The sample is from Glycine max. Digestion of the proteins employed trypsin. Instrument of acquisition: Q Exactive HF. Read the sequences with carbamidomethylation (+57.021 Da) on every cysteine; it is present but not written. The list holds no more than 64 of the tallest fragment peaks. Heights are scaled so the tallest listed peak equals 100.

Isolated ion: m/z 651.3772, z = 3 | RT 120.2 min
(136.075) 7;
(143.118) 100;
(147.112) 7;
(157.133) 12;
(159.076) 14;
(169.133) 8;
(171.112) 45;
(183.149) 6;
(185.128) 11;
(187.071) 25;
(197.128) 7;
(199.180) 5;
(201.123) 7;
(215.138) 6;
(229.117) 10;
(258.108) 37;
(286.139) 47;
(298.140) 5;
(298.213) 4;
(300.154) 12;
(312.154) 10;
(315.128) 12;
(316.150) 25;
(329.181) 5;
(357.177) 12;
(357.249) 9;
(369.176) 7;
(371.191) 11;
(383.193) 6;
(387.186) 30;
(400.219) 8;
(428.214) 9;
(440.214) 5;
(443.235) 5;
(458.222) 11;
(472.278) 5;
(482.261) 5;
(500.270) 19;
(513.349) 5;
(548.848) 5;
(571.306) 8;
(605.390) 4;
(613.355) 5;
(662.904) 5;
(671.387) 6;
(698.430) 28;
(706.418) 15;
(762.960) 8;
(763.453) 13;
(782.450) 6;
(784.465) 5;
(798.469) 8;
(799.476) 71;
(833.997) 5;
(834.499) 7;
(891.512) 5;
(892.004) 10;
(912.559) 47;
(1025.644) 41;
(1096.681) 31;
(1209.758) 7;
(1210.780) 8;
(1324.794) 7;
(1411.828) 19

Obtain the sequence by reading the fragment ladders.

At charge 3+, a precursor m/z of 651.3772 gives a neutral mass of 1951.110 Da.

Starting from water plus a proton (19.018), the y series reads from the C-terminus:
y1 147.112: +128.094 = K
y3 357.249: +210.137 = maybe L/I + P; order not shown
y4 513.349: +156.100 = R
y6 698.430: +185.081 = maybe A + N, or G + Q; order not shown
y7 799.476: +101.046 = T
y8 912.559: +113.083 = L/I
y9 1025.644: +113.085 = L/I
y10 1096.681: +71.037 = A
y11 1209.758: +113.077 = L/I
y12 1324.794: +115.036 = D
y13 1411.828: +87.034 = S
MH+ - last y ion: 540.29 = a gap, not read here

b series from the N-terminal end, starting value H+ (1.007):
b2 171.112: +170.105 = maybe A + V, or G + L/I; order not shown
b3 286.139: +115.027 = D
b4 357.177: +71.038 = A
b5 428.214: +71.037 = A

Between the cleavages of b 428.214 and y 1411.828, by the precursor mass: 113.08 = L/I

From these steps alone: {170.105}DAALSDLALLT{185.081}R{210.137}K. I and L are not distinguished.

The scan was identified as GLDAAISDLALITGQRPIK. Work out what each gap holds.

- GL: calculated 170.106, observed 170.105
- GQ: calculated 185.080, observed 185.081
- PI: calculated 210.137, observed 210.137
Calculated mass 1951.110 Da; observed 1951.110 Da.

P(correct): 0.99
Fragment ions: 143.118 a2, 147.112 y1, 157.133 int AI-CO, 159.076 int TG, 171.112 b2, 185.128 int AI, 187.071 int DA, 197.128 int IT-H2O, 201.123 int IS, 215.138 int IT, 229.117 int LD, 258.108 int DAA, 286.139 b3, 298.140 int ISD-H2O, 298.213 int LAL, 300.154 int LDA, 316.150 int ISD, 329.181 a4, 357.177 b4, 357.249 y3, 371.191 int LDAA, 387.186 int AISD, 400.219 a5, 428.214 b5, 443.235 int TGQR, 513.349 y4, 548.848 y10++, 605.390 y11++, 662.904 y12++, 698.430 y6, 706.418 y13++, 762.960 y14++, 782.450 y7-NH3, 798.469 y15++, 799.476 y7, 833.997 y16++, 834.499 y16++ M+1, 891.512 y17++, 912.559 y8, 1025.644 y9, 1096.681 y10, 1209.758 y11, 1324.794 y12, 1411.828 y13